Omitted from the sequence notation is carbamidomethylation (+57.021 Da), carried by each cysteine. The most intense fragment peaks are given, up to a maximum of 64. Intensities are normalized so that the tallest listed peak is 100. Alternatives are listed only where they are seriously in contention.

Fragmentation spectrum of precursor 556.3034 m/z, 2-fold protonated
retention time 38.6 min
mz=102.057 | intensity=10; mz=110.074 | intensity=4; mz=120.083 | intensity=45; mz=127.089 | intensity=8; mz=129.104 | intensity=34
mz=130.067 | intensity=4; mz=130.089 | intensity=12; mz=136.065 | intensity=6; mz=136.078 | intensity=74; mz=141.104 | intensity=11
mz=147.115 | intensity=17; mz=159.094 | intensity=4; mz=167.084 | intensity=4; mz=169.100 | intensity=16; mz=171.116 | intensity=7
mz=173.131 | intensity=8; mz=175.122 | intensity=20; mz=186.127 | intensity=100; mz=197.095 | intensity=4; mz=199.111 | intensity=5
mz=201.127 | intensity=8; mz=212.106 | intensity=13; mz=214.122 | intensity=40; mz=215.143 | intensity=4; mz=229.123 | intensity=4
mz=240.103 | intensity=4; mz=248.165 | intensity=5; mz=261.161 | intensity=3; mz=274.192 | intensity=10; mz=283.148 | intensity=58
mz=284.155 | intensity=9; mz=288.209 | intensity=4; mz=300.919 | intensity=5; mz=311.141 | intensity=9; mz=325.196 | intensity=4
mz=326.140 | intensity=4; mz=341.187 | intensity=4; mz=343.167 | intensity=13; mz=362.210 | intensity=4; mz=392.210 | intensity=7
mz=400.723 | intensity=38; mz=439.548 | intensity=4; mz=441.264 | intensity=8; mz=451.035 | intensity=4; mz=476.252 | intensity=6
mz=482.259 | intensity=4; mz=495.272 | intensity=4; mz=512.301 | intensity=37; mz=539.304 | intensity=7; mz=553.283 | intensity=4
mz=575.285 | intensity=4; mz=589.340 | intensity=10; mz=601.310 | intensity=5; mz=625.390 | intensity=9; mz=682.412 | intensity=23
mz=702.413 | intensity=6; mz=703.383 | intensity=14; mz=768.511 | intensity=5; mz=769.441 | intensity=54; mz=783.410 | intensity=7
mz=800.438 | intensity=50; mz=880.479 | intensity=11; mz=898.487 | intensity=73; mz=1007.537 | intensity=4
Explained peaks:
175.12  y(1)
288.21  y(2)
441.26  y(3)
512.30  y(4)
625.39  y(5)
682.41  y(6)
769.44  y(7)
898.49  y(8)
214.12  b(2)
343.17  b(3)
495.27  y(4)-NH3
880.48  y(8)-H2O
197.10  b(2)-NH3
326.14  b(3)-NH3
186.13  a(2)
171.12  int. GI
201.13  int. VE-CO
229.12  int. VE
102.06  Imm-E
110.07  Imm-H
Candidates:
* NVESGIAH(ox)IR (90%)
Modified residues: oxidation on H8
Monoisotopic mass: 1110.5782 Da
Precursor error: +12.7 ppm
Share of listed intensity explained: 44%
Bond coverage: 8 of 9
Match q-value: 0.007
Protein: Small ribosomal subunit protein uS11 (rpsK, A0A1D2KGU2)
Residues: 15-24
Observed mass: 1110.592 Da
Residues whose order the peaks leave open: N1-V2

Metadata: Sample details: material: bacterial cells; medium: meat simulation medium; time: exponential growth phase. The proteins were cleaved with trypsin. These are HCD spectra acquired on Q Exactive HF-X.